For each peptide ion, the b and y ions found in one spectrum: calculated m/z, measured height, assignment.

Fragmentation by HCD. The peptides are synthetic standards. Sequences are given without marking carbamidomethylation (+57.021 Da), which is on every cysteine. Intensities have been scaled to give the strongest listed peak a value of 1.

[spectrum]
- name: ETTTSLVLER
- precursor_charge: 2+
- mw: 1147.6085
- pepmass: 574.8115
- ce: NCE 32
# MZ  RA  Annotation
175.119  0.20  y1
231.098  0.10  b2
304.162  0.14  y2
417.246  0.51  y3
516.314  0.70  y4
629.398  0.57  y5
716.430  1.00  y6
817.478  0.57  y7
918.525  0.55  y8
1019.573  0.03  y9

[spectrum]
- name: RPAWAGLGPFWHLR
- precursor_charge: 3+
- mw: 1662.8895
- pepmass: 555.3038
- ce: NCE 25
# MZ  RA  Annotation
175.119  0.13  y1
213.135  0.07  y3^2
254.161  0.01  b2
256.142  0.01  b4^2
288.203  0.14  y2
291.661  0.03  b5^2
306.174  0.11  y4^2
320.172  0.10  b6^2
325.198  0.02  b3
376.714  0.09  b7^2
379.708  0.03  y5^2
405.224  0.25  b8^2
425.262  0.33  y3
428.235  0.93  y6^2
453.751  0.05  b9^2
456.746  1.00  y7^2
511.278  0.06  b4
513.288  0.18  y8^2
527.285  0.11  b10^2
541.798  0.08  y9^2
577.317  0.03  y10^2
582.315  0.11  b5
611.341  0.48  y4
620.325  0.04  b11^2
639.336  0.72  b6
670.357  0.01  y11^2
688.854  0.11  b12^2
705.875  0.01  y12^2
745.396  0.07  b13^2
752.420  0.49  b7
754.401  0.05  y13^2
758.410  0.24  y5
809.442  0.74  b8
855.462  0.42  y6
912.484  0.43  y7
1025.568  0.04  y8
1053.563  0.11  b10
1082.589  0.03  y9
1239.642  0.02  b11

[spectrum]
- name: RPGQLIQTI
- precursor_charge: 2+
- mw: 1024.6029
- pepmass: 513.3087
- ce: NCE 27
# MZ  RA  Annotation
132.102  0.32  y1
233.150  0.69  y2
254.161  0.07  b2
276.666  0.07  b5^2
333.208  0.13  b6^2
361.208  0.10  y3
397.238  0.24  b7^2
439.241  0.25  b4
447.761  0.43  b8^2
552.325  0.50  b5
665.409  1.00  b6
793.468  0.99  b7
894.516  0.26  b8

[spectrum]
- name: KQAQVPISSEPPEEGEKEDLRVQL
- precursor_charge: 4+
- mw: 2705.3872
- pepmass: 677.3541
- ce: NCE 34
# MZ  RA  Annotation
132.102  0.06  y1
228.632  0.02  b4^2
257.161  0.02  b2
260.160  0.01  y2
278.166  0.03  b5^2
326.692  0.14  b6^2
328.198  0.01  b3
426.751  0.02  b8^2
439.233  0.05  y11^3
456.257  0.10  b4
514.598  0.03  y13^3
515.330  0.03  y4
546.949  0.15  y14^3
555.325  0.63  b5
565.314  0.01  y9^2
593.825  0.03  y10^2
628.414  0.23  y5
652.378  0.02  b6
658.346  0.03  y11^2
722.868  0.03  y12^2
743.441  0.05  y6
765.462  0.09  b7
771.394  0.28  y13^2
819.920  1.00  y14^2
852.494  0.03  b8
872.484  0.05  y7
884.442  0.02  y15^2
927.958  0.02  y16^2
971.474  0.11  y17^2
1000.579  0.04  y8
1028.016  0.02  y18^2
1068.568  0.02  b10
1186.643  0.04  y10

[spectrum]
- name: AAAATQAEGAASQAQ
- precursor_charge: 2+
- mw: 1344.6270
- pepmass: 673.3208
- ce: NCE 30
# MZ  RA  Annotation
143.081  0.11  b2
147.076  1.00  y1
214.119  0.26  b3
218.114  0.85  y2
285.156  0.14  b4
346.172  0.09  y3
386.203  0.10  b5
433.204  0.14  y4
504.241  0.10  y5
514.262  0.14  b6
575.278  0.02  y6
585.299  0.16  b7
632.300  0.10  y7
714.342  0.13  b8
761.342  0.06  y8
771.363  0.18  b9
832.380  0.04  y9
842.400  0.22  b10
913.437  0.13  b11
960.438  0.02  y10
1000.469  0.03  b12
1061.486  0.02  y11
1128.528  0.03  b13
1199.565  0.05  b14

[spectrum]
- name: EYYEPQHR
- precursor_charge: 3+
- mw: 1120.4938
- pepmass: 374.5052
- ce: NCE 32
# MZ  RA  Annotation
156.593  0.01  y2^2
175.119  0.33  y1
269.148  0.58  y4^2
293.113  0.16  b2
312.178  0.35  y2
415.201  0.02  y6^2
440.236  0.27  y3
537.289  1.00  y4
666.332  0.08  y5
829.395  0.02  y6

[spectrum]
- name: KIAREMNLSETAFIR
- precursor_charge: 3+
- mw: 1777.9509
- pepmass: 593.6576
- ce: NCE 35
# MZ  RA  Annotation
175.119  0.54  y1
242.186  0.04  b2
288.203  0.15  y2
365.207  0.04  b6^2
422.229  0.24  b7^2
435.271  0.29  y3
478.771  0.14  b8^2
506.309  0.45  y4
522.287  0.05  b9^2
586.808  0.04  b10^2
607.356  0.87  y5
729.408  0.04  b6
733.875  0.08  y12^2
736.399  0.70  y6
769.393  0.87  y13^2
823.431  1.00  y7
825.935  0.89  y14^2
843.451  0.42  b7
936.515  0.10  y8
956.535  0.10  b8
1050.558  0.04  y9

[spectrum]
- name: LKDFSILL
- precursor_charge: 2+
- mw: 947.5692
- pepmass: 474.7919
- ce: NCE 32
# MZ  RA  Annotation
132.102  1.00  y1
242.186  0.14  b2
245.186  0.63  y2
357.213  0.26  b3
504.282  0.11  b4
591.314  0.47  b5
704.398  0.88  b6
817.482  0.17  b7
835.492  0.05  y7